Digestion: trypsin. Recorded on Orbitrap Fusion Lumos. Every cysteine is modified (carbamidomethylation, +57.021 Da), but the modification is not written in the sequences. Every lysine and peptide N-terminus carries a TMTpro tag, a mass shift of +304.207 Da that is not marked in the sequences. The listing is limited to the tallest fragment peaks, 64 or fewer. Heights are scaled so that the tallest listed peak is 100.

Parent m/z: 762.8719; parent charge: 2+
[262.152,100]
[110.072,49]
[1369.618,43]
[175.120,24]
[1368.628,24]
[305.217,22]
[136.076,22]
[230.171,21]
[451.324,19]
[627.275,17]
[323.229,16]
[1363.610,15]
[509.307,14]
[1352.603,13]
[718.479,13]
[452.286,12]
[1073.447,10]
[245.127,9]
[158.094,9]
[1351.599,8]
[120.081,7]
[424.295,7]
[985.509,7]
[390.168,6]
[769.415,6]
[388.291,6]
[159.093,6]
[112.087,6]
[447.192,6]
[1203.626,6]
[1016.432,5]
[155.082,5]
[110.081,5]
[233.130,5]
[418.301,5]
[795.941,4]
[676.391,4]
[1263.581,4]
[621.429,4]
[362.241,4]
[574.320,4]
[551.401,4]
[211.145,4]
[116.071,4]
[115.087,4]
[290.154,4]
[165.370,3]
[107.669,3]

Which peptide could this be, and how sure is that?
1. FGPYESYDSR, probability 99%

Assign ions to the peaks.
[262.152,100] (y(2))
[110.072,49] (n/a)
[1369.618,43] (n/a)
[175.120,24] (y(1))
[1368.628,24] (n/a)
[305.217,22] (cleaved tag)
[136.076,22] (Imm-Y)
[230.171,21] (n/a)
[451.324,19] (n/a)
[627.275,17] (y(5))
[323.229,16] (n/a)
[1363.610,15] (n/a)
[509.307,14] (b(2))
[1352.603,13] (n/a)
[718.479,13] (n/a)
[452.286,12] (b(1))
[1073.447,10] (y(9))
[245.127,9] (y(2)-NH3)
[158.094,9] (y(1)-NH3)
[1351.599,8] (n/a)
[120.081,7] (Imm-F)
[424.295,7] (a(1))
[985.509,7] (b(6))
[390.168,6] (internal PYE)
[769.415,6] (b(4))
[388.291,6] (n/a)
[159.093,6] (n/a)
[112.087,6] (Imm-R-NH3)
[447.192,6] (internal GPYE)
[1203.626,6] (n/a)
[1016.432,5] (y(8))
[155.082,5] (internal GP)
[110.081,5] (n/a)
[233.130,5] (n/a)
[418.301,5] (n/a)
[795.941,4] (n/a)
[676.391,4] (n/a)
[1263.581,4] (b(8))
[621.429,4] (n/a)
[362.241,4] (n/a)
[574.320,4] (n/a)
[551.401,4] (n/a)
[211.145,4] (n/a)
[116.071,4] (n/a)
[115.087,4] (n/a)
[290.154,4] (n/a)
[165.370,3] (n/a)
[107.669,3] (n/a)

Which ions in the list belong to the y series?
y1, y2, y5, y8 and y9.

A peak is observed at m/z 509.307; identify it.
Ion: b(2). m/z: 509.307. Corresponds to the first 2 residues (FG), charge 1+.

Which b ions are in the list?
b1, b2, b4, b6 and b8.